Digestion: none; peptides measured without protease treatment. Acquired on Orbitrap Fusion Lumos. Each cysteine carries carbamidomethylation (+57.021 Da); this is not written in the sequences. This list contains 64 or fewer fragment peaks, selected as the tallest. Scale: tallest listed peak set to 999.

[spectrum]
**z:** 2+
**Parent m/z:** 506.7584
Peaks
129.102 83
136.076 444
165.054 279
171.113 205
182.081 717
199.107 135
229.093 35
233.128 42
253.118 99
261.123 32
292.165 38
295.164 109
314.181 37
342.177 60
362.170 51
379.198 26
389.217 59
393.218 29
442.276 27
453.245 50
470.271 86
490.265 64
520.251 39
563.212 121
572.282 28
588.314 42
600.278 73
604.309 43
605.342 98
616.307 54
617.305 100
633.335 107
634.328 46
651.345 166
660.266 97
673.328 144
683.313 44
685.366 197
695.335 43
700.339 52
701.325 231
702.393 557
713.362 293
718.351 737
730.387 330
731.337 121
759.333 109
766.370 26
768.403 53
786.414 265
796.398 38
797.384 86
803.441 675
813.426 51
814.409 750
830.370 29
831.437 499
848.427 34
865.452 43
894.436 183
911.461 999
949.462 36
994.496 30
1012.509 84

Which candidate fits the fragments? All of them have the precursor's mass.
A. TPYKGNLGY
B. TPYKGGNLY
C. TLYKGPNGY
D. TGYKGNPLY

B
For the b and y ions, the match counts are 8 for A, 11 for B, 3 for C and 5 for D.

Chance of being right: 0.99
Peak annotations:
- imm(Y), 136.076
- a2, 171.113
- y1, 182.081
- b2, 199.107
- int(GGN), 229.093
- int(PY-28), 233.128
- int(PY), 261.123
- int(YK), 292.165
- y2, 295.164
- int(GGNL), 342.177
- b3, 362.170
- int(PYK), 389.217
- b4, 490.265
- b6, 604.309
- int(PYKGGN), 617.305
- y6, 651.345
- b7-18, 700.339
- b7-17, 701.325
- b7, 718.351
- y7-17, 797.384
- a8, 803.441
- b8-18, 813.426
- y7, 814.409
- b8, 831.437
- y8-17, 894.436
- y8, 911.461
- precursor, 1012.509